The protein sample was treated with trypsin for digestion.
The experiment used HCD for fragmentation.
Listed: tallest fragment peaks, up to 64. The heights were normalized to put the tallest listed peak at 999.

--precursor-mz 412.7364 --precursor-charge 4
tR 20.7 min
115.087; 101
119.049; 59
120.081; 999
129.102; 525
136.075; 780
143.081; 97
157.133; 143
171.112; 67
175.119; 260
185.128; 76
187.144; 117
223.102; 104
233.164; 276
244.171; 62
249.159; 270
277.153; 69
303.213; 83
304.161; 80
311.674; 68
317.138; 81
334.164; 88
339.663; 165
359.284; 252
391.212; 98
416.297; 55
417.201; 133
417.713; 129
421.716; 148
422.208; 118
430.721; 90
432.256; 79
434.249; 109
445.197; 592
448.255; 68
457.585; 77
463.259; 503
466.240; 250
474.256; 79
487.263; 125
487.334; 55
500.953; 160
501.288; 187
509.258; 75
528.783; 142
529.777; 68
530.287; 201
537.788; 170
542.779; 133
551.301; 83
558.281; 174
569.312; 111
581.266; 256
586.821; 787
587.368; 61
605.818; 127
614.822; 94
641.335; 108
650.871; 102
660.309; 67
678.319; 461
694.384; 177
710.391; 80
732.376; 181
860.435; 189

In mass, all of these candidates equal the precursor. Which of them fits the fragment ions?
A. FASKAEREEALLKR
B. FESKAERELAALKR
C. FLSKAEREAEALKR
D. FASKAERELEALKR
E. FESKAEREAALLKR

Candidate C. Matches (b and y ions) = 4 for A, 6 for B, 12 for C, 6 for D and 4 for E.

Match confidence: 0.99
Fragment ions: y1 = 175.119; y2 = 303.213; y3 = 416.297; y4 = 487.334; y4++ = 244.171; y9++ = 551.301; y10++ = 586.821; y11++ = 650.871; y11+++ = 434.249; y12++ = 694.384; y12+++ = 463.259; y13+++ = 500.953; a2 = 233.164; imm. F = 120.081; y13+++ M+1 = 501.288